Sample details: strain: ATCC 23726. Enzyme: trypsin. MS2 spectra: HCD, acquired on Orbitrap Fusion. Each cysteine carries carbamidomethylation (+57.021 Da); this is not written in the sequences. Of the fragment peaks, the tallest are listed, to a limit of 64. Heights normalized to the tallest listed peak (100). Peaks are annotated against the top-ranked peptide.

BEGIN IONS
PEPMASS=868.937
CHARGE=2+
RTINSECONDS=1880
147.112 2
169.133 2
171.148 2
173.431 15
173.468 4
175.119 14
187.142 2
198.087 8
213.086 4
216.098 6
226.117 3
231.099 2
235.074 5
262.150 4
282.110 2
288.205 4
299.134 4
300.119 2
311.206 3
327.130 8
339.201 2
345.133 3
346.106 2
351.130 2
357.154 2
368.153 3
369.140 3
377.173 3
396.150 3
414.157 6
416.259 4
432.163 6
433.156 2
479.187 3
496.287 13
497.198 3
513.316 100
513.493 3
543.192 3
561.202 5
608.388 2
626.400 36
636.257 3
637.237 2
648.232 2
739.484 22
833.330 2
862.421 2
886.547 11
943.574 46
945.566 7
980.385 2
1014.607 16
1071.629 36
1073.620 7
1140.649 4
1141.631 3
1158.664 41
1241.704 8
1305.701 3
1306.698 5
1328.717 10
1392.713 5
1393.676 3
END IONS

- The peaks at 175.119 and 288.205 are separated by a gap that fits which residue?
  The residue mass of leucine or isoleucine (L/I) is 113.084, which matches the gap of 113.086.

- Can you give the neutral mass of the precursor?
  Mass (neutral) 1735.859 Da, computed as (m/z − 1.00728) × 2.

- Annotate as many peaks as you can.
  [(175.119, "y1"), (288.205, "y2"), (416.259, "y4"), (513.316, "y5"), (626.400, "y6"), (739.484, "y7"), (886.547, "y8"), (943.574, "y9"), (1014.607, "y10"), (1071.629, "y11"), (1158.664, "y12"), (1305.701, "y13"), (1392.713, "y14"), (216.098, "b3"), (496.287, "y5-NH3"), (1140.649, "y12-H2O"), (1141.631, "y12-NH3"), (1241.704, "y13-CH4SO"), (198.087, "b3-H2O"), (327.130, "b4-H2O"), (414.157, "b5-H2O"), (561.202, "b6-H2O"), (648.232, "b7-H2O"), (980.385, "b11-H2O"), (213.086, "int TE-H2O"), (226.117, "int PGA"), (231.099, "int TE"), (235.074, "int SM[Oxidation]"), (339.201, "int LPGA")]

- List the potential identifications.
  GGTESM[Oxidation]SGAGFILPGAIR
Confidence in the match: firm, 99%

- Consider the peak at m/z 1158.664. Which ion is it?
  The ion observed at m/z 1158.664 is y12. It represents the last 12 residues (SGAGFILPGAIR), charge 1+.

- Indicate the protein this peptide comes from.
  Acetyl-CoA C-acetyltransferase (atoB, D5RE94), residues 113 to 130.